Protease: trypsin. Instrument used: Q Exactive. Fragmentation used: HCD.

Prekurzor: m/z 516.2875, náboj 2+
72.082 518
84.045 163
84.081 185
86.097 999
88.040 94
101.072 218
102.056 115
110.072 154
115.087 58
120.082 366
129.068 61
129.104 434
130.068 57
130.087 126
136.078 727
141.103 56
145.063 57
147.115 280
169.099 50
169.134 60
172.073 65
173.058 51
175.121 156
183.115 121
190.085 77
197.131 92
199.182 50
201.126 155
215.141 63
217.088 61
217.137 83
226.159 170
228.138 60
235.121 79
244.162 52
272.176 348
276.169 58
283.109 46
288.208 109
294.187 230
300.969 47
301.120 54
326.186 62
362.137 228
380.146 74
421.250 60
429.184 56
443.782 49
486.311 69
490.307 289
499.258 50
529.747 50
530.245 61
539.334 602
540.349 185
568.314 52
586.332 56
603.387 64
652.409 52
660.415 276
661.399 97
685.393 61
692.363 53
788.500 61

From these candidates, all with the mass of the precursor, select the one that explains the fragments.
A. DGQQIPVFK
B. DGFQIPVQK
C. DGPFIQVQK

A, which is DGQQIPVFK.

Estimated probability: 99%
Fragment annotation: V immonium 72.082, Q-NH3 immonium 84.045, K-NH3 immonium 84.081, L/I immonium 86.097, a1 88.040, Q immonium 101.072, F immonium 120.082, y1-H2O 129.104, y1-NH3 130.087, a2 145.063, y1 147.115, b2 173.058, b3-H2O 283.109, y2 294.187, b3 301.120, b4 429.184, y4 490.307, y5 603.387